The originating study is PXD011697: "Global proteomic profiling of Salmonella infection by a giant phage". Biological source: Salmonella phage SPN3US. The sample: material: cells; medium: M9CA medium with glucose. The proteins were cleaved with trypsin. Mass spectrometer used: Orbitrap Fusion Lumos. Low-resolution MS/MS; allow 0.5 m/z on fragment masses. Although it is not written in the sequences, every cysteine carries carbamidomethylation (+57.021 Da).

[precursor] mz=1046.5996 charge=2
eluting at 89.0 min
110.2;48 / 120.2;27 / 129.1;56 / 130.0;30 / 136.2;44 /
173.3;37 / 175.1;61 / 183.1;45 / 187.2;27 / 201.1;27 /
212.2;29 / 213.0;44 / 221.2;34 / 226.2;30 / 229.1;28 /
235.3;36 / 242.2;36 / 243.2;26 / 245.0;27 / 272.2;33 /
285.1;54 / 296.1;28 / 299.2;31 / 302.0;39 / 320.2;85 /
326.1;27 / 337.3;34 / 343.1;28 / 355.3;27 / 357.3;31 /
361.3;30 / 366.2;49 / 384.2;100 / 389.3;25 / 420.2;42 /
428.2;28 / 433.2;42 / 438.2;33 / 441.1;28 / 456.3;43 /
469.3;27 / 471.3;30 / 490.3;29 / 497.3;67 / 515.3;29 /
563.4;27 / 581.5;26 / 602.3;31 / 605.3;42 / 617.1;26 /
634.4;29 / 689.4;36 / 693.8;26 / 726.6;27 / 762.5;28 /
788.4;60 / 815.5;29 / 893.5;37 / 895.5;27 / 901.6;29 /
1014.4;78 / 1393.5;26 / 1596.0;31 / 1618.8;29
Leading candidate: HM(+15.99)VLPVLTLSVAPTTEVIR (fairly confident)
Modifications: oxidation on M2
Molecular formula: C94H162N24O27S
Monoisotopic mass: 2091.1762 Da
Matched intensity: 23%
Bond coverage: 6 of 18
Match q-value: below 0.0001
Measured neutral mass: 2091.185 Da
Residues whose order the peaks leave open: H1-M2, P5-A12, P13-T14, T15-I18
Fragment ions:
110.2;48 none / 120.2;27 none / 129.1;56 none / 130.0;30 none / 136.2;44 none /
173.3;37 none / 175.1;61 y1 / 183.1;45 none / 187.2;27 none / 201.1;27 none /
212.2;29 none / 213.0;44 none / 221.2;34 none / 226.2;30 none / 229.1;28 none /
235.3;36 none / 242.2;36 none / 243.2;26 none / 245.0;27 none / 272.2;33 none /
285.1;54 b2 / 296.1;28 none / 299.2;31 none / 302.0;39 none / 320.2;85 none /
326.1;27 none / 337.3;34 none / 343.1;28 none / 355.3;27 none / 357.3;31 none /
361.3;30 none / 366.2;49 b3-18 / 384.2;100 b3 / 389.3;25 none / 420.2;42 none /
428.2;28 none / 433.2;42 none / 438.2;33 none / 441.1;28 none / 456.3;43 none /
469.3;27 a4 / 471.3;30 none / 490.3;29 none / 497.3;67 b4 / 515.3;29 none /
563.4;27 none / 581.5;26 none / 602.3;31 none / 605.3;42 none / 617.1;26 y5 /
634.4;29 none / 689.4;36 none / 693.8;26 none / 726.6;27 none / 762.5;28 none /
788.4;60 b7-18 / 815.5;29 y7 / 893.5;37 none / 895.5;27 y17-18^2 / 901.6;29 none /
1014.4;78 none / 1393.5;26 none / 1596.0;31 y15 / 1618.8;29 none